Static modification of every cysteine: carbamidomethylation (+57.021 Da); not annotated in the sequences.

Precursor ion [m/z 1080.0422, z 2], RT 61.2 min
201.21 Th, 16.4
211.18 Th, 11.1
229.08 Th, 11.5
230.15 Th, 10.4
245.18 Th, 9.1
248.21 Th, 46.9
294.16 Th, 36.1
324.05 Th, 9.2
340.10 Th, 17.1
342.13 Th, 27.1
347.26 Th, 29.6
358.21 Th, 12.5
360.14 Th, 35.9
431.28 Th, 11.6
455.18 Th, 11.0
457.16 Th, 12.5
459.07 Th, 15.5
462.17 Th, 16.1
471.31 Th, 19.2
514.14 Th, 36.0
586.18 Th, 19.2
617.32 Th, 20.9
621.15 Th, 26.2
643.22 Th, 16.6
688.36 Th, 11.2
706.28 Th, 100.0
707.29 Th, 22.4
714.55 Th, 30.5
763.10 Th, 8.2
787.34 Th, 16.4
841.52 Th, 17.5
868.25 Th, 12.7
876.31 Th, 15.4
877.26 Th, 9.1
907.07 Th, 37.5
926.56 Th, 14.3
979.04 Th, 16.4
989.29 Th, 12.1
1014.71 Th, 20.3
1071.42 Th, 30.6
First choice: SDRFDAAIIEDIVAEGYFK (prob. 99%)
Elemental formula: C98H147N23O32
Precursor error: +5.4 ppm
Share of listed intensity explained: 34%
Cleavages seen: 9 of 18
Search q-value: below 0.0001
Organism: Bacillus subtilis
Measured neutral mass: 2158.070 Da
Interpreted peaks: {"y2": 294.16, "b3-NH3": 342.13, "y3": 457.16, "y4": 514.14, "y10++": 586.18, "b11++": 617.32, "b5": 621.15, "y5": 643.22, "b8": 876.31, "b8 13C": 877.26, "y8": 926.56, "y17++": 979.04, "b9": 989.29, "parent-H2O++": 1071.42}

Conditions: The sample was obtained from Bacillus subtilis subsp. subtilis NCIB 3610 = ATCC 6051 = DSM 10. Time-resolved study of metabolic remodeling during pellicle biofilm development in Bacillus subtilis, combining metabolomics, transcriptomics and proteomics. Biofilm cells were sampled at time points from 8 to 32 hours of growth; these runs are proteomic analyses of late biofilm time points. The sample: strain: NCIB 3610; material: pellicle biofilm cells; time: 32 h. Digestion was done with trypsin. The method of fragmentation was HCD. Fragment tolerance: 0.5 m/z.